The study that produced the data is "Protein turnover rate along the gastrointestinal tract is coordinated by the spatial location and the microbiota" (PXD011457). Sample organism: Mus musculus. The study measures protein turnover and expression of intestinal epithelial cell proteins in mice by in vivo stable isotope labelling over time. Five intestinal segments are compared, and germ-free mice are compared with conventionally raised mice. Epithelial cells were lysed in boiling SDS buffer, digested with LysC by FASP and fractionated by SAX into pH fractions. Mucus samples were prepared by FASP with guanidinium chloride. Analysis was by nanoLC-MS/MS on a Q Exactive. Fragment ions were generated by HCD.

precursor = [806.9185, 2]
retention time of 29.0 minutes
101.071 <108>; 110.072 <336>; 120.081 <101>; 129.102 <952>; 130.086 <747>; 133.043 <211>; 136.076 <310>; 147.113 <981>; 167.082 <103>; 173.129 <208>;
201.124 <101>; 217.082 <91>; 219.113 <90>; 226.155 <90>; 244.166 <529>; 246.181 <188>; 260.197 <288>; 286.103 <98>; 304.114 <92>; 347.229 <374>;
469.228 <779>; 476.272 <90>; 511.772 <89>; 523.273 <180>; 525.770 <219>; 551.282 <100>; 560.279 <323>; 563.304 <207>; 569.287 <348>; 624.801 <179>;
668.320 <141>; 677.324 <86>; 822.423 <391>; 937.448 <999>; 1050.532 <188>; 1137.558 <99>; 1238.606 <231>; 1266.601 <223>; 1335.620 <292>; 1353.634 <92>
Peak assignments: y1+ +K at 147.113, y2+ +I at 260.197, y3+ +S at 347.229, y4+ +E at 476.272, y5+ +S at 563.304, b5+ at 523.273, b8+ +ALD at 822.423, b9+ +D at 937.448, b9++ at 469.228, b10+ +I at 1050.532, b10++ at 525.770, b11+ +S at 1137.558, b11++ at 569.287, b12+ +E at 1266.601, b13+ +S at 1353.634, b13++ at 677.324, y1-H2O+ at 129.102, y1-NH3+ at 130.086, b11-H2O++ at 560.279, b12-H2O++ at 624.801, b13-H2O+ at 1335.620, b13-H2O++ at 668.320, a12+ at 1238.606, internal IS-CO at 173.129, internal IS at 201.124, internal SE at 217.082, internal SES-H2O at 286.103, internal SES at 304.114, imm(H) at 110.072
Proposed sequence: AASHRALDDISESIK [confident]
Modifications: none; Molecular formula: C67H113N21O25; Calculated mass: 1611.8216 Da; Precursor error: +0.5 ppm; Explained intensity: 83%; Backbone bonds with an ion: 8 of 14; Species: Mus musculus; Precursor neutral mass: 1611.822 Da